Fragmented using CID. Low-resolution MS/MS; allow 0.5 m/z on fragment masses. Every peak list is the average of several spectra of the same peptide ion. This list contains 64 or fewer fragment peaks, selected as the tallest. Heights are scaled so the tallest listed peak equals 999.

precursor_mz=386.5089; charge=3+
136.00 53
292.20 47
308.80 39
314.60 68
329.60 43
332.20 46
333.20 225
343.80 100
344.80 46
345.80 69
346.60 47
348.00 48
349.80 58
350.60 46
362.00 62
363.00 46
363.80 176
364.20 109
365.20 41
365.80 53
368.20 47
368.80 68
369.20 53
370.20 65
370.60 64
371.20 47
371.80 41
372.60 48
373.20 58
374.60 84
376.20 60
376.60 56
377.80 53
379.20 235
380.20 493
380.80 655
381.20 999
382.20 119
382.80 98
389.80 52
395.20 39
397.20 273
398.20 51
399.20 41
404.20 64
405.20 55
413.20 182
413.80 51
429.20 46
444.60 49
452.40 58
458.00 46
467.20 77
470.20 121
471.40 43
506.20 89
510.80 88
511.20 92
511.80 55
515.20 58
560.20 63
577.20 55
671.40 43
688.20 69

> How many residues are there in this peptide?
Length: 9 residues.

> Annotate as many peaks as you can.
- y2, 333.20
- y3, 470.20
- y5²⁺, 381.20
- y8²⁺, 511.20
- b4, 397.20
- b5, 560.20
- b6, 688.20
- b7²⁺, 413.20
- b8²⁺, 506.20
- b4-H2O, 379.20
- p-H2O³⁺, 380.80
- Y immonium, 136.00
- b4+i, 398.20
- y3+i, 471.40

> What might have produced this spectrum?
#1 HSGDYQHWK (almost certain, 99%)

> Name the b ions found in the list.
b4, b5, b6, b7 and b8.